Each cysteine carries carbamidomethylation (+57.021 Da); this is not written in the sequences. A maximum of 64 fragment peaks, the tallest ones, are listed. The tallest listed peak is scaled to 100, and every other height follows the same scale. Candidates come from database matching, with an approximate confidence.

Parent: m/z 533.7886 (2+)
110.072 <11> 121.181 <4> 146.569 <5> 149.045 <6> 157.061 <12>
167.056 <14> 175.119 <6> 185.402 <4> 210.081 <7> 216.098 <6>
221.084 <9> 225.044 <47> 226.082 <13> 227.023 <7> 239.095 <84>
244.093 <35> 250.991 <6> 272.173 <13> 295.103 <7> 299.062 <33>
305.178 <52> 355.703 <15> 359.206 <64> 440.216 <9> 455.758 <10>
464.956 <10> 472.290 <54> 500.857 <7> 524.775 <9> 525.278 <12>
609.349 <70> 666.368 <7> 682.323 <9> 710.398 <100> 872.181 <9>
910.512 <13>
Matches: {"(ac)-NSLTHISPR": 0.99}
PTMs: acetylation on the N-terminus
Molecular formula: C45H75N15O15
Monoisotopic mass: 1065.5567 Da
Share of listed intensity explained: 63%
Bonds covered: 8 of 8
Order not shown by the fragments: none
Labelled peaks:
110.072 <11> [imm. H] 121.181 <4> [unassigned] 146.569 <5> [unassigned] 149.045 <6> [unassigned] 157.061 <12> [b1]
167.056 <14> [unassigned] 175.119 <6> [y1] 185.402 <4> [unassigned] 210.081 <7> [unassigned] 216.098 <6> [a2]
221.084 <9> [unassigned] 225.044 <47> [unassigned] 226.082 <13> [b2-H2O] 227.023 <7> [unassigned] 239.095 <84> [unassigned]
244.093 <35> [b2] 250.991 <6> [unassigned] 272.173 <13> [y2] 295.103 <7> [unassigned] 299.062 <33> [unassigned]
305.178 <52> [y5²⁺] 355.703 <15> [y6²⁺] 359.206 <64> [y3] 440.216 <9> [b4-H2O] 455.758 <10> [y8²⁺]
464.956 <10> [unassigned] 472.290 <54> [y4] 500.857 <7> [unassigned] 524.775 <9> [unassigned] 525.278 <12> [p-NH3²⁺]
609.349 <70> [y5] 666.368 <7> [unassigned] 682.323 <9> [unassigned] 710.398 <100> [y6] 872.181 <9> [unassigned]
910.512 <13> [y8]

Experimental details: This sample is of Homo sapiens origin. Protease for the digest: trypsin. The experiment used HCD for fragmentation.